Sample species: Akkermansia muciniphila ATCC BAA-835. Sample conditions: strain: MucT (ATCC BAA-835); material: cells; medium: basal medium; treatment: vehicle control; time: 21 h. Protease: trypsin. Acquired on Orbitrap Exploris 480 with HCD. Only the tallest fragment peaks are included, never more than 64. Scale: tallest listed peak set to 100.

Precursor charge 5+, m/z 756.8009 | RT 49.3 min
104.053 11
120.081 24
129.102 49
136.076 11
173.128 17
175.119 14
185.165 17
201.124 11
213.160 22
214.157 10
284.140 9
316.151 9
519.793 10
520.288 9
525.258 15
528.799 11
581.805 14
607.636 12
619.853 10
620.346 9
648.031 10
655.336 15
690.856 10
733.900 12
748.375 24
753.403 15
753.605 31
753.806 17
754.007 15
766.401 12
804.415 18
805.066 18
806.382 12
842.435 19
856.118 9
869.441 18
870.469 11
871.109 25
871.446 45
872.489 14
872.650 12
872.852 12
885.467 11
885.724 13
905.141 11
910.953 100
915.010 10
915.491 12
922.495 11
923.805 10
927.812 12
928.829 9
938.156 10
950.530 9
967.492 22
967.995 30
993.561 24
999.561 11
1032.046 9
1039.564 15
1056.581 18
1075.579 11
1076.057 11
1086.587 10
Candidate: QLVRYPELGISLDFSKLPLDDAFLSSMQGRIDR [probable, 90%]
Molecular formula: C169H271N45O51S
Monoisotopic mass: 3778.9716 Da
Share of listed intensity explained: 54%
Protein: Glucose-6-phosphate isomerase (pgi, B2UNS2)
Position in protein: 10-42
Protein's organism: Akkermansia muciniphila
Observed mass: 3778.968 Da
Residues whose order the peaks leave open: Q1-L8, S11-K16, P18-D20, S25-D32
Fragment matches: 104.053 -> immonium M; 120.081 -> immonium F; 136.076 -> immonium Y; 173.128 -> internal IS-CO; 175.119 -> y1; 185.165 -> internal LV-CO; 201.124 -> internal IS; 213.160 -> internal LV; 214.157 -> a2; 316.151 -> internal SLD; 519.793 -> b9-H2O^2+; 525.258 -> y9^2+; 528.799 -> b9^2+; 581.805 -> y10^2+; 607.636 -> y16^3+; 619.853 -> b11-H2O^2+; 655.336 -> y11^2+; 690.856 -> y12^2+; 733.900 -> b13-H2O^2+; 748.375 -> y13^2+; 871.109 -> y23^3+; 871.446 -> y23^3+ isotope; 910.953 -> y16^2+; 915.491 -> b16-NH3^2+; 927.812 -> y25^3+; 967.492 -> y17^2+; 967.995 -> y17^2+ isotope; 999.561 -> b8; 1039.564 -> b9-NH3; 1056.581 -> b9